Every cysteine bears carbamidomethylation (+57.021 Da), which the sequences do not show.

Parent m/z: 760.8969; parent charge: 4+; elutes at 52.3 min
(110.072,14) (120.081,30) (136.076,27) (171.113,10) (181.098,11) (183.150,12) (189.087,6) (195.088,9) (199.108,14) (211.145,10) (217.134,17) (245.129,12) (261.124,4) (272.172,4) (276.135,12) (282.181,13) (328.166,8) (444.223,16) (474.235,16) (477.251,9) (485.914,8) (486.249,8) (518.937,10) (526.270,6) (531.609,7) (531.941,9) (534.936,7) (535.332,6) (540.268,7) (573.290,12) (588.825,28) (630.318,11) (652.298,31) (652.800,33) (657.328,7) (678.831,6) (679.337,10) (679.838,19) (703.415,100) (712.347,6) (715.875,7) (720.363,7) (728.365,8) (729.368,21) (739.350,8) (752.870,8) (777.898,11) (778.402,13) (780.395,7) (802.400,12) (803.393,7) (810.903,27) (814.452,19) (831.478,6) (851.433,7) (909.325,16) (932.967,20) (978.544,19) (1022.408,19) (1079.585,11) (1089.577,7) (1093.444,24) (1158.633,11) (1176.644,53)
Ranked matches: {"HGFM[+15.9949]LHTKYQVVYPFPTFQPAFQLK": "high"}
Formula: C148H210N34O34S
Explained intensity: 58%
Source protein: DDB1- and CUL4-associated factor 15 (DCAF15, Q66K64)
Neutral mass: 3039.558 Da
Ions assigned: 703.415 y6, 831.478 y7, 978.544 y8, 1079.585 y9, 1176.644 y10, 588.825 y10^2, 195.088 b2, 679.838 b11^2, 729.368 b12^2, 810.903 b13^2, 573.290 b14^3, 932.967 b15^2, 814.452 y7-NH3, 1158.633 y10-H2O, 720.363 b12-H2O^2, 171.113 int(PT-CO), 181.098 int(PT-H2O), 199.108 int(PT), 217.134 int(PF-CO), 245.129 int(PF), 261.124 int(YP), 276.135 int(FQ), 444.223 int(FQPA), 474.235 int(PTFQ), 110.072 Imm-H, 120.081 Imm-F, 136.076 Imm-Y

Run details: Taxonomy: Homo sapiens. The digesting enzyme was trypsin. Acquired with HCD fragmentation.